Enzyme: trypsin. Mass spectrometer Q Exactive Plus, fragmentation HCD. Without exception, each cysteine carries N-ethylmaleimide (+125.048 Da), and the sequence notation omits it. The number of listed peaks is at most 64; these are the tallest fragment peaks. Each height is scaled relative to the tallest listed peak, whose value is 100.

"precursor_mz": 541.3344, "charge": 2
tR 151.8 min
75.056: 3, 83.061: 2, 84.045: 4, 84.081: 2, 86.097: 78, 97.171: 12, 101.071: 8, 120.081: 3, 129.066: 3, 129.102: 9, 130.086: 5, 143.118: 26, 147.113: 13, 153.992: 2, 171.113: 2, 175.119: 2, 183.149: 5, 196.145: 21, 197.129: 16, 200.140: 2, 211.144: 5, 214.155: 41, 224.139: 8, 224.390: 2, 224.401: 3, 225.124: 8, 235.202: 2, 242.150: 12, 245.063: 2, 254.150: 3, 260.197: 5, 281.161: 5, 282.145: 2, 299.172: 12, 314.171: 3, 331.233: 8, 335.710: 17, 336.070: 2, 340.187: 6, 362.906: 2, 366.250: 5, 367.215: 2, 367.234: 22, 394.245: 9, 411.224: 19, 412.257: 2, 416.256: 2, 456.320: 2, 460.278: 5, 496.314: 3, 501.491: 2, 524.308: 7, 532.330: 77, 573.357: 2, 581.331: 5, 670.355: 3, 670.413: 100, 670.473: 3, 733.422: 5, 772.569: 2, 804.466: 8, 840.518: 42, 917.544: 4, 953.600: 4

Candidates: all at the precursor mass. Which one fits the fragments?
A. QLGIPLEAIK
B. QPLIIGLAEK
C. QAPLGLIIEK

Best fit: A

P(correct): 99%
Explained peaks:
m/z 670.413: y6
m/z 86.097: L/I immonium
m/z 532.330: precursor-H2O^2+
m/z 840.518: y8
m/z 214.155: a2
m/z 143.118: int. LG-CO
m/z 411.224: int. PLEA
m/z 335.710: y6^2+
m/z 147.113: y1
m/z 242.150: b2
m/z 299.172: b3
m/z 129.102: y1-H2O
m/z 394.245: b4-H2O
m/z 331.233: y3
m/z 804.466: b8-H2O
m/z 224.139: b2-H2O
m/z 101.071: a1
m/z 225.124: b2-NH3
m/z 524.308: int. PLEAI
m/z 340.187: int. PLE
m/z 733.422: b7-H2O
m/z 281.161: b3-H2O
m/z 211.144: int. IP
m/z 183.149: int. IP-CO
m/z 260.197: y2
m/z 130.086: y1-NH3
m/z 460.278: y4
m/z 953.600: y9
m/z 917.544: b9-H2O
m/z 84.045: E-H2O immonium
m/z 314.171: int. LEA
m/z 84.081: K-NH3 immonium
m/z 282.145: b3-NH3
m/z 412.257: b4
m/z 573.357: y5
m/z 171.113: int. LG